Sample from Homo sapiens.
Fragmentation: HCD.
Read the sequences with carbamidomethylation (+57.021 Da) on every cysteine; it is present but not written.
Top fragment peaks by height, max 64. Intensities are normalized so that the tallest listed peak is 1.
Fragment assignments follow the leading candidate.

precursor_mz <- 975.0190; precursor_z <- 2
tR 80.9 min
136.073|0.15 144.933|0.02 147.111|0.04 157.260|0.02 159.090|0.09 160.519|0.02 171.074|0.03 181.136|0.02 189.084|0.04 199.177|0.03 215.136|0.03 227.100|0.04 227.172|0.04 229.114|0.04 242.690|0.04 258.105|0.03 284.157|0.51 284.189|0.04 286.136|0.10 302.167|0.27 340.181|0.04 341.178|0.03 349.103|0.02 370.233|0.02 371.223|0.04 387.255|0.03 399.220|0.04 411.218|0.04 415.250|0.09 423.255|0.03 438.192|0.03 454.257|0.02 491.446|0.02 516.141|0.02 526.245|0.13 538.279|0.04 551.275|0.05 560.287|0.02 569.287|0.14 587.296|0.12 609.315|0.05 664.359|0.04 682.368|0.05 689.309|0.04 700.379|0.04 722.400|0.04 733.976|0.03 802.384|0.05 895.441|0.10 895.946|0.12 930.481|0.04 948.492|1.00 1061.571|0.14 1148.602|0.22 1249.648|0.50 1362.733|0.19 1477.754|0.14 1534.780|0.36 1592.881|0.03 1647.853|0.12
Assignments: 147.111 y1 +K, 423.255 y3 +YI, 538.279 y4 +D, 609.315 y5 +A, 722.400 y6 +L, 948.492 y8 +PE, 1061.571 y9 +I, 1148.602 y10 +S, 1249.648 y11 +T, 1362.733 y12 +I, 1477.754 y13 +D, 1534.780 y14 +G, 1647.853 y15 +L, 189.084 b2 +ST, 302.167 b3 +I, 415.250 b4 +L, 587.296 b6 +GD, 700.379 b7 +I, 930.481 y8-H2O, 171.074 b2-H2O, 284.157 b3-H2O, 454.257 b5-H2O, 569.287 b6-H2O, 682.368 b7-H2O, 387.255 a4, 199.177 int(IL-CO), 215.136 int(TI), 227.100 int(PE), 227.172 int(IL), 229.114 int(DI), 286.136 int(LGD), 340.181 int(IPE), 399.220 int(ILGD), 411.218 int(PELA), 526.245 int(PELAD), 689.309 int(PELADY), 136.073 imm(Y)
Rank 1: STILGDITSIPELADYIK - 0.99
Mods: none | Mass error: -8.7 ppm | Backbone bonds with an ion: 14 of 17 | From protein: Fermitin family homolog 2 (FERMT2, Q96AC1) | Organism: Homo sapiens | Precursor neutral mass: 1948.023 Da